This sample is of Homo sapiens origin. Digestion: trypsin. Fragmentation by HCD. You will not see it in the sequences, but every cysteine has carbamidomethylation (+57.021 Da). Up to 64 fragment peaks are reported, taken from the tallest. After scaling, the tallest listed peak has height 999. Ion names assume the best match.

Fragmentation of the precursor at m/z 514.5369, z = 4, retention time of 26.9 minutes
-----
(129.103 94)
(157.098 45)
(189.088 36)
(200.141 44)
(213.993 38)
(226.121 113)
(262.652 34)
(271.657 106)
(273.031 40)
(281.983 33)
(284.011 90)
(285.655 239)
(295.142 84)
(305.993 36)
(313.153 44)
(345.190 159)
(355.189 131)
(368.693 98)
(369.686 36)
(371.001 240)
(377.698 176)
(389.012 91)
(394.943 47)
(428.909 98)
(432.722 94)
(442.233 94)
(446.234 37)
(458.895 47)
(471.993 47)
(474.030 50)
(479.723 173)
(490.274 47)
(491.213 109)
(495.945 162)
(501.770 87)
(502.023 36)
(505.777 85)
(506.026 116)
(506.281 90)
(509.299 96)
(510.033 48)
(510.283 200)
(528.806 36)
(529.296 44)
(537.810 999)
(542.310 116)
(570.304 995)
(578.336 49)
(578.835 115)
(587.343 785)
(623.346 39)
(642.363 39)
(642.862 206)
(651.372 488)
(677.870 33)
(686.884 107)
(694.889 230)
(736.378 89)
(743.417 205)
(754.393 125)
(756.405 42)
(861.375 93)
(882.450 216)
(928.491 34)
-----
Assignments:
- 509.30: y9 2+
- 537.81: y10 2+ +G
- 587.34: y11 2+ +V
- 651.37: y12 2+ +Q
- 694.89: y13 2+ +S
- 743.42: y14 2+ +P
- 495.95: y14 3+
- 189.09: b2 +ST
- 345.19: b3 +R
- 570.30: b5 +PQ
- 285.66: b5 2+
- 754.39: b7 +PS
- 377.70: b7 2+
- 882.45: b8 +Q
- 129.10: y1-H2O
- 528.81: y10-H2O 2+
- 529.30: y10-NH3 2+
- 578.34: y11-H2O 2+
- 578.84: y11-NH3 2+
- 642.36: y12-H2O 2+
- 642.86: y12-NH3 2+
- 736.38: b7-H2O
- 368.69: b7-H2O 2+
- 432.72: b8-H2O 2+
- 542.31: a5
- 510.03: parent-H2O 4+
- 510.28: parent-NH3 4+
- 157.10: VG internal
- 226.12: PQ internal
- 295.14: QPS-H2O internal
- 313.15: QPS internal
Ranked matches:
1. STRPQPSQVGSSRGQKNLK 99%
PTMs: none; Formula: C84H147N31O29; Error: +9.9 ppm; Intensity explained: 73%; Bonds covered: 8 of 18; Source protein: DNA-(apurinic or apyrimidinic site) endonuclease 2 (APEX2, Q9UBZ4); Position in protein: 376-394; Taxon: Homo sapiens